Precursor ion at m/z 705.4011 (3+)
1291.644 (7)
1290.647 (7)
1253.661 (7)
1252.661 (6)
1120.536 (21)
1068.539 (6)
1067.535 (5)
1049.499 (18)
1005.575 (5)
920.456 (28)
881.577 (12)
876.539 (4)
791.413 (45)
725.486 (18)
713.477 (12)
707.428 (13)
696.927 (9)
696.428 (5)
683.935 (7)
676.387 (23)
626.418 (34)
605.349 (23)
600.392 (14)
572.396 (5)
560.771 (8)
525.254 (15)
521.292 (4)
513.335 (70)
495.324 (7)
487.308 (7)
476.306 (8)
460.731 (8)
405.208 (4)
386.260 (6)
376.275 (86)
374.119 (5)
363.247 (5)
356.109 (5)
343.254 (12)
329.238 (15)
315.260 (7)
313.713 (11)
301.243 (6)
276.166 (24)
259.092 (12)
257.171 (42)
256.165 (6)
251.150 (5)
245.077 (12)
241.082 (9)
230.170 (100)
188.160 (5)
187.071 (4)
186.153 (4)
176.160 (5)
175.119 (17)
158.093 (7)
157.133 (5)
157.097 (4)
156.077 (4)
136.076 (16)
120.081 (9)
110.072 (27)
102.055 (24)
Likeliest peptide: (tmt)-VFEAN(deam)EEALGVVLHK(tmt)
Confidence in the match: 99%
Modified residues: a TMT 6/10/11-plex tag on the N-terminus, deamidation on N5 and a TMT 6/10/11-plex tag on K15; Molecular formula: C91[13C]8H158N20[15N]2O28; Species: Mus musculus; Precursor neutral mass: 2113.181 Da; Order not shown by the fragments: none
Explained peaks: 376.275 is y1 | 513.335 is y2 | 257.171 is y2++ | 626.418 is y3 | 313.713 is y3++ | 725.486 is y4 | 363.247 is y4++ | 881.577 is y6 | 329.238 is b1 | 476.306 is b2 | 605.349 is b3 | 676.387 is b4 | 791.413 is b5 | 920.456 is b6 | 1049.499 is b7 | 1120.536 is b8 | 1290.647 is b10 | 495.324 is y2-H2O | 301.243 is a1 | 157.097 is internal GV | 187.071 is internal AN(deam) | 241.082 is internal EE-H2O | 245.077 is internal N(deam)E | 251.150 is internal LH | 256.165 is internal GVV | 259.092 is internal EE | 356.109 is internal N(deam)EE-H2O | 374.119 is internal N(deam)EE | 102.055 is immonium E | 110.072 is immonium H | 120.081 is immonium F | 230.170 is intact tag | 1291.644 is b10 isotope

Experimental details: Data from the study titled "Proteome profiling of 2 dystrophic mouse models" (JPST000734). The sample under study is from Mus musculus. The sample: strain: C57BL/6 background; material: tibialis anterior muscle; health: mixed: healthy and Duchenne muscular dystrophy models; multiplexed genotypes: wild type, mdx, mdx52 (3 mice each); fraction: IEF fraction 51. The peptides result from digestion with trypsin. Fragment spectra were generated by HCD and measured on Q Exactive.